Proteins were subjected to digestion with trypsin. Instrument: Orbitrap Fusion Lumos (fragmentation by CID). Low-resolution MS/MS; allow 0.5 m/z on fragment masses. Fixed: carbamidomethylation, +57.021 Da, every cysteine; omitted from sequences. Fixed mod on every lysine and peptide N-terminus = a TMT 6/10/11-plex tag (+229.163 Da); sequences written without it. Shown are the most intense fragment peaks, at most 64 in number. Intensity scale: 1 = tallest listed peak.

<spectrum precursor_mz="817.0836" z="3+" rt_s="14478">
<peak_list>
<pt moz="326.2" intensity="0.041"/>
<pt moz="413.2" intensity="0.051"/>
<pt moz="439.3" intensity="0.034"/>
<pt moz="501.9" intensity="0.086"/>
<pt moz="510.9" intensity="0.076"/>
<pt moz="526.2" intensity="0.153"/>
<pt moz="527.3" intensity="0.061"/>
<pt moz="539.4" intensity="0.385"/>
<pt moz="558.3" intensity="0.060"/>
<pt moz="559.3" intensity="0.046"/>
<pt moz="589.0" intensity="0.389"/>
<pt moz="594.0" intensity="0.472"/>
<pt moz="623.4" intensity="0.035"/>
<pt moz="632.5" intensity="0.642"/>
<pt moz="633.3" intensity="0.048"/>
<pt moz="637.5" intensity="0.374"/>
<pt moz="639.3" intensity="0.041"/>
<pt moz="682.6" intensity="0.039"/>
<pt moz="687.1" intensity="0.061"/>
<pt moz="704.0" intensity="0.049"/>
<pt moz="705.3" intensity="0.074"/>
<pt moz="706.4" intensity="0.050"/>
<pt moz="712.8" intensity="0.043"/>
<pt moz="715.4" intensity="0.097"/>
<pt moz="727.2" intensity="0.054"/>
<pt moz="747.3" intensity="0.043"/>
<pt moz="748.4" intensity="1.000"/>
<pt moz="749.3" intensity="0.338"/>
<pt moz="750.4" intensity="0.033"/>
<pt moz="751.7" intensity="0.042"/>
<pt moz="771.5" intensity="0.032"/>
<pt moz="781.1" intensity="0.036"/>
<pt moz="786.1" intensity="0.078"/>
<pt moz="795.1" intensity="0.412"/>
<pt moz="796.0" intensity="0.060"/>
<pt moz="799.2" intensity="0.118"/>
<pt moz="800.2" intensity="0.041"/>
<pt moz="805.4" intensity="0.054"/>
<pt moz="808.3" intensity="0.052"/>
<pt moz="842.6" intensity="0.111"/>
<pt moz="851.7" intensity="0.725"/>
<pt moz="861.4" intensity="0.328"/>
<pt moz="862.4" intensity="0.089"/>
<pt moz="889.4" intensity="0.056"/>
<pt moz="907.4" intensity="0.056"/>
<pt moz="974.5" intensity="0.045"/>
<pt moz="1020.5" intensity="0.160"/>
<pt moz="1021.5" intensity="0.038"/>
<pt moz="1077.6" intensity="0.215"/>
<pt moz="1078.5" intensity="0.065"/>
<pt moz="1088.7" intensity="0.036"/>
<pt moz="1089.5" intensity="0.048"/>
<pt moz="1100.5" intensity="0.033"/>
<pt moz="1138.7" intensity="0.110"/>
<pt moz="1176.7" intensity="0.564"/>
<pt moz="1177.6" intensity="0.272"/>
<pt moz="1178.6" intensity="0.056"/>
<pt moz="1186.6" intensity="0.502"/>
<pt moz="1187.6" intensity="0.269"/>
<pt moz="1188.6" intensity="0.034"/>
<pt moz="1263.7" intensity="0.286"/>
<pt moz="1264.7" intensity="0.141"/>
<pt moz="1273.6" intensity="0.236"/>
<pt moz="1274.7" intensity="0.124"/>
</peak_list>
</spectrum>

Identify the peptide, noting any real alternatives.
NDVFDSLGVSPDLLPDDFVR
Reliability: confident
Close rivals: none close

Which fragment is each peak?
326.2 = y5++ | 748.4 = y6 | 861.4 = y7 | 974.5 = y8 | 1089.5 = y9 | 1186.6 = y10 | 594.0 = y10++ | 1273.6 = y11 | 637.5 = y11++ | 715.4 = y13++ | 558.3 = b3 | 705.3 = b4 | 907.4 = b6 | 1020.5 = b7 | 1077.6 = b8 | 539.4 = b8++ | 1176.7 = b9 | 589.0 = b9++ | 1263.7 = b10 | 632.5 = b10++ | 795.1 = b13++ | 851.7 = b14++ | 1088.7 = b18++ | 889.4 = b6-H2O | 623.4 = b10-H2O++ | 842.6 = b14-H2O++ | 749.3 = y6 isotope | 862.4 = y7 isotope | 1021.5 = b7 isotope | 1078.5 = b8 isotope | 1177.6 = b9 isotope | 1187.6 = y10 isotope | 1264.7 = b10 isotope | 1274.7 = y11 isotope

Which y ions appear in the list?
y5, y6, y7, y8, y9, y10, y11 and y13.

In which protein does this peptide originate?
SUMO-activating enzyme subunit 1 (Sae1, Q6AXQ0), residues 277 to 296.

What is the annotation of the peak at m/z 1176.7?
Assignment for m/z 1176.7: b9, i.e. the first 9 residues (NDVFDSLGV), charge 1+.